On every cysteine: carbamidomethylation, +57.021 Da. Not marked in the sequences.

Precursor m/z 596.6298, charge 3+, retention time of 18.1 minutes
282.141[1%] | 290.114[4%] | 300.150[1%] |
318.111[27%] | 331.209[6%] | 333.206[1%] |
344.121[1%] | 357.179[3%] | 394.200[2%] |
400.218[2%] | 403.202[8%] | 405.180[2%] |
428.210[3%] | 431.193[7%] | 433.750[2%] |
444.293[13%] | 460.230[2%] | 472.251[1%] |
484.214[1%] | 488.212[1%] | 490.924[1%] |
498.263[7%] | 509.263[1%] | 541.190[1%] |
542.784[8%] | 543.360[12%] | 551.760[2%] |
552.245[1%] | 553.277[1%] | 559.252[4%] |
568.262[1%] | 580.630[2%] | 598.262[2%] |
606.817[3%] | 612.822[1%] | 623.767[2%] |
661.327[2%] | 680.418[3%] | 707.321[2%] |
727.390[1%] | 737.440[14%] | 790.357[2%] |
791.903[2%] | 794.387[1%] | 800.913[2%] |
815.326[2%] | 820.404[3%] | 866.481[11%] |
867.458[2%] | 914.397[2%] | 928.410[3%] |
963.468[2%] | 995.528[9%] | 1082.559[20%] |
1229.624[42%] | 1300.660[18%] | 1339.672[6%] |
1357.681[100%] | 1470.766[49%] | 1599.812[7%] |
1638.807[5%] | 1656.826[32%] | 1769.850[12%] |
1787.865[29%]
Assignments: 331.209 y3, 444.293 y4, 543.360 y5, 680.418 y6, 737.440 y7, 866.481 y8, 433.750 y8²⁺, 995.528 y9, 498.263 y9²⁺, 1082.559 y10, 1229.624 y11, 1300.660 y12, 1357.681 y13, 1470.766 y14, 490.924 y14³⁺, 1599.812 y15, 1656.826 y16, 318.111 b3, 431.193 b4, 488.212 b5, 559.252 b6, 1339.672 y13-H2O, 791.903 y15-NH3²⁺, 1638.807 y16-H2O, 820.404 y16-NH3²⁺, 290.114 a3, 403.202 a4, 1787.865 prec
Proposed sequence: MGELGAFSEEGHVLVGR
Match probability: 0.99
Share of listed intensity explained: 84%
Backbone bonds with an ion: 14 of 16
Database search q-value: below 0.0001
Precursor neutral mass: 1786.868 Da

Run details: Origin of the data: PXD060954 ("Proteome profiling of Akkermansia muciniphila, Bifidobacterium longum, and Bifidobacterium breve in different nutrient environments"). organism=Akkermansia muciniphila ATCC BAA-835. Experimental condition: strain: ATCC BAA-835; treatment: monoculture; medium: BHI base medium; material: cell pellet; time: 24 h. Digestion protease: trypsin. Instrument = timsTOF Pro.